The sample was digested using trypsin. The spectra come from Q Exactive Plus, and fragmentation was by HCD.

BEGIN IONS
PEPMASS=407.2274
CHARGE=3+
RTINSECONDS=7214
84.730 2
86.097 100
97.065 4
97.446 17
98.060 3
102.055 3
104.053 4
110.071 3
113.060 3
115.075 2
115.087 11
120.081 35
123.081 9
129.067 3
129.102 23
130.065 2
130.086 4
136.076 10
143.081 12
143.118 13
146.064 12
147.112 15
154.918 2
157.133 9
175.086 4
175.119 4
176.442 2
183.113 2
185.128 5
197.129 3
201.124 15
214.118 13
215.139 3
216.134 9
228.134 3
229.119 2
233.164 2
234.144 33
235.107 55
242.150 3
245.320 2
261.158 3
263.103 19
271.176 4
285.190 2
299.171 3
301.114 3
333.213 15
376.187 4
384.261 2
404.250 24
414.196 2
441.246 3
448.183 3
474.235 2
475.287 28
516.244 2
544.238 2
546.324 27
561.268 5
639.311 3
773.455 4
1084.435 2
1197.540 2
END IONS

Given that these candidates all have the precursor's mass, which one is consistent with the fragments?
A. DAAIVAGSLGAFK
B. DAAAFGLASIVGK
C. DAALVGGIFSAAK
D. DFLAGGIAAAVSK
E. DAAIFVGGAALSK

It's D: DFLAGGIAAAVSK. How many b and y ions match? 2 for A, 1 for B, 1 for C, 10 for D and 3 for E.

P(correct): 99%
Fragment assignments: 86.097 [Imm-L/I], 235.107 [a2], 120.081 [Imm-F], 234.144 [y2], 475.287 [y5], 546.324 [y6], 404.250 [y4], 129.102 [y1-H2O], 263.103 [b2], 147.112 [y1], 333.213 [y3], 214.118 [int(AAA)], 143.081 [int(AA)], 115.087 [int(AA-CO)], 157.133 [int(LA-CO)], 216.134 [y2-H2O], 185.128 [int(LA)], 561.268 [b6], 130.086 [y1-NH3], 773.455 [y9], 376.187 [b3], 242.150 [int(LAG)], 299.171 [int(LAGG)], 129.067 [int(AG)], 261.158 [int(FL)], 228.134 [int(GGI)], 233.164 [int(FL-CO)]